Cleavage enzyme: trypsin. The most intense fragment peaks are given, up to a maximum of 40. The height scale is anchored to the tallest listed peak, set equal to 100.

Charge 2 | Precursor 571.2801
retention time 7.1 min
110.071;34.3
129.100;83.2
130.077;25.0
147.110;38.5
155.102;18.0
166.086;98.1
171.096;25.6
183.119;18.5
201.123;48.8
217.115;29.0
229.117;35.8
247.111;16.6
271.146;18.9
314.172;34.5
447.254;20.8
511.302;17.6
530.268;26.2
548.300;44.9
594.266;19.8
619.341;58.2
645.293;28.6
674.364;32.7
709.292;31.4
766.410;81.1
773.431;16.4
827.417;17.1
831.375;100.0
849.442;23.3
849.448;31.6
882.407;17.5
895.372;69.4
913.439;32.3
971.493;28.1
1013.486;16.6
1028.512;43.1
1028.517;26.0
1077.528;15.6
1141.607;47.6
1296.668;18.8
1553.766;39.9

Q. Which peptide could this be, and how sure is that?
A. VEM(ox)FATSAAAK
Match confidence: firm, 99%

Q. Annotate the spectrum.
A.
y1-18: 129.100
y8: 766.410
y7: 619.341
a2: 201.123
y6: 548.300
y1: 147.110
b2: 229.117
y9: 913.439
y9-64: 849.442
y5: 447.254
b5: 594.266